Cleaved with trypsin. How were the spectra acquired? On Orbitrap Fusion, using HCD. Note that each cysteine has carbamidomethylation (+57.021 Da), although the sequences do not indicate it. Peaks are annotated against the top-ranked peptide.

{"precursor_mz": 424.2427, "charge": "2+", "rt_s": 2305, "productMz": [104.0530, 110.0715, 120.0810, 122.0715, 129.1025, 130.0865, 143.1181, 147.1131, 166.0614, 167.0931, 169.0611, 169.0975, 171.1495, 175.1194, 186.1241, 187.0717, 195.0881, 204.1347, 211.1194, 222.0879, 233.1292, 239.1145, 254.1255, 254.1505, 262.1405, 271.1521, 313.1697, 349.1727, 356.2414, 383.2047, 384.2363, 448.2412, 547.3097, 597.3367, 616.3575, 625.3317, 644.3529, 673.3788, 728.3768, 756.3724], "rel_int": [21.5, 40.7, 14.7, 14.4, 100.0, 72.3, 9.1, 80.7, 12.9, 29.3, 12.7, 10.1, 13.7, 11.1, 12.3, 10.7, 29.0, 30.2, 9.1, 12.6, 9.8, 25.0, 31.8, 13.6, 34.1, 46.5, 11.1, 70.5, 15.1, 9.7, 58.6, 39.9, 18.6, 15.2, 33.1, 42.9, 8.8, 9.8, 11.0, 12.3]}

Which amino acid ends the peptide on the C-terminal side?
It is lysine (K).

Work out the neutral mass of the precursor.
846.471 Da [(m/z − 1.00728) × 2].

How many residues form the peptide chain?
7 residues in total.

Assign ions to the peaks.
* 147.1131 = y1 +K
* 204.1347 = y2 +G
* 271.1521 = b2 +NR
* 384.2363 = b3 +I
* 644.3529 = b5 +PY
* 129.1025 = y1-H2O
* 130.0865 = y1-NH3
* 186.1241 = y2-H2O
* 254.1255 = b2-NH3
* 356.2414 = a3
* 616.3575 = a5

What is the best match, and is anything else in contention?
NRIPYGK
P(correct): 0.99

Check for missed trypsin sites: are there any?
1, namely after R2.

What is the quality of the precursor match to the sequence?
That is an error of -0.4 ppm, since the calculated m/z is 424.2429.

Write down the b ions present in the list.
b2, b3 and b5.

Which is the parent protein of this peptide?
UDP-4-keto-6-deoxy-N-acetylglucosamine 4-aminotransferase (pseC, D5RFF7), residues 2 to 8.